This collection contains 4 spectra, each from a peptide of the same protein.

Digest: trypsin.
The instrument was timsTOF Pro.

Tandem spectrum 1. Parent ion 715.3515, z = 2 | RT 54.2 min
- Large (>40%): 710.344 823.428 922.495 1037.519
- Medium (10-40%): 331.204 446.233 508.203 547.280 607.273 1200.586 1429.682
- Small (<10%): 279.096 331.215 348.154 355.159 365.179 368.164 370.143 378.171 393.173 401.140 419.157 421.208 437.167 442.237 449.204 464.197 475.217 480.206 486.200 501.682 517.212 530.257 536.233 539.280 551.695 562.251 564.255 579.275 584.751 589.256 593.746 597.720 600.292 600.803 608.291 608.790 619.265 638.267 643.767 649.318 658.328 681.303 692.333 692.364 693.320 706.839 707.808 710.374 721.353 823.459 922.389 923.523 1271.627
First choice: ASAYDVIYTDGVR
Conf.: 0.99
Could also be: none
Assigned peaks: y3 (331.204), y4 (446.233), y5 (547.280), y6 (710.344), y7 (823.428), y8 (922.495), y9 (1037.519), y10 (1200.586), y10^2 (600.803), y11 (1271.627), b4 (393.173), b5 (508.203), b6 (607.273), y5-NH3 (530.257), y6-H2O (692.333), y6-NH3 (693.320), b6-H2O (589.256), a4 (365.179), a5 (480.206), a6 (579.275), prec-NH3^2 (706.839), prec (1429.682), int. YD (279.096), int. SAYD (437.167), int. AYDV (449.204)

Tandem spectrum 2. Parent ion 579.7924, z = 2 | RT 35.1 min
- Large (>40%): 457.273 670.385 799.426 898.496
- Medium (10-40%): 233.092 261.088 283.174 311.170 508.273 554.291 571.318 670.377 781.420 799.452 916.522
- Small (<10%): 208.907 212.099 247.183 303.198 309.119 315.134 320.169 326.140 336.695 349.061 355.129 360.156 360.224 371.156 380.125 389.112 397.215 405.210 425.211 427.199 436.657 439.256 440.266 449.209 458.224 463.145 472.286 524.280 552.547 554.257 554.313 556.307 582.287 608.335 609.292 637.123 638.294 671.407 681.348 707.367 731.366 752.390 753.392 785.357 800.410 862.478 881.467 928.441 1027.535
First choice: MEVEVNPGGVK
Conf.: 0.99
Could also be: none
Assigned peaks: y3 (303.198), y4 (360.224), y5 (457.273), y6 (571.318), y7 (670.385), y8 (799.426), y9 (898.496), y10 (1027.535), b2 (261.088), b3 (360.156), y6-NH3 (554.291), y8-H2O (781.420), y9-NH3 (881.467), a2 (233.092), int. NP (212.099), int. VNP (311.170)

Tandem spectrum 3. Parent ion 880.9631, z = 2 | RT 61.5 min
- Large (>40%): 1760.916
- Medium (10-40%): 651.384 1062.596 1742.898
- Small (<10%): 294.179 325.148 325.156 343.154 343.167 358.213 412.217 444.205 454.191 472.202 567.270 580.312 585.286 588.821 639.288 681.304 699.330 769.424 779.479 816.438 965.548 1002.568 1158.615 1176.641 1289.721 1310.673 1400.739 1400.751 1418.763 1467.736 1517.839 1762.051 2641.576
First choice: ENVELNPGEKPFIFK
Conf.: 0.99
Could also be: none
Assigned peaks: y2 (294.179), y5 (651.384), y6 (779.479), y8 (965.548), y9 (1062.596), y10 (1176.641), y10^2 (588.821), y11 (1289.721), y12 (1418.763), y13 (1517.839), y14^2 (816.438), b4 (472.202), b5 (585.286), b6 (699.330), b13 (1467.736), y10-H2O (1158.615), y10-NH3^2 (580.312), y12-H2O (1400.751), b3-H2O (325.148), b4-H2O (454.191), b5-H2O (567.270), a4 (444.205), prec (1760.916), int. PFI (358.213), int. PGEK (412.217)

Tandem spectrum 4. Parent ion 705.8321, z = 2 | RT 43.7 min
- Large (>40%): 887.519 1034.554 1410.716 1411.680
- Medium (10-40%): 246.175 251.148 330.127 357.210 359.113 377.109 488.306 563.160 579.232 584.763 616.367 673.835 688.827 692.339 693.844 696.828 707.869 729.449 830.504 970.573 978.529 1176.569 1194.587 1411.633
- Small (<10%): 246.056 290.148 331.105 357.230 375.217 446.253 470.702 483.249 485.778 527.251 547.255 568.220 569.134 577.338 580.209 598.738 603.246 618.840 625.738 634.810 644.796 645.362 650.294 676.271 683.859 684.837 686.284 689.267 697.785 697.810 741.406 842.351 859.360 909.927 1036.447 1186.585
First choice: DTC(+57.02)M(+15.99)GTLQIEVK
Conf.: 0.99
Could also be: none
Assigned peaks: y3 (375.217), y4 (488.306), y5 (616.367), y6 (729.449), y7 (830.504), y8 (887.519), y9 (1034.554), y10 (1194.587), b3 (377.109), b9 (1036.447), y3-H2O (357.210), y10-H2O (1176.569), b5-H2O (563.160), b8-CH4SO (859.360), prec-CH4SO^2 (673.835), prec-H2O^2 (696.828)

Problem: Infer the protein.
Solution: Complement C3-H2 (Q9YIA8, Cyprinus carpio).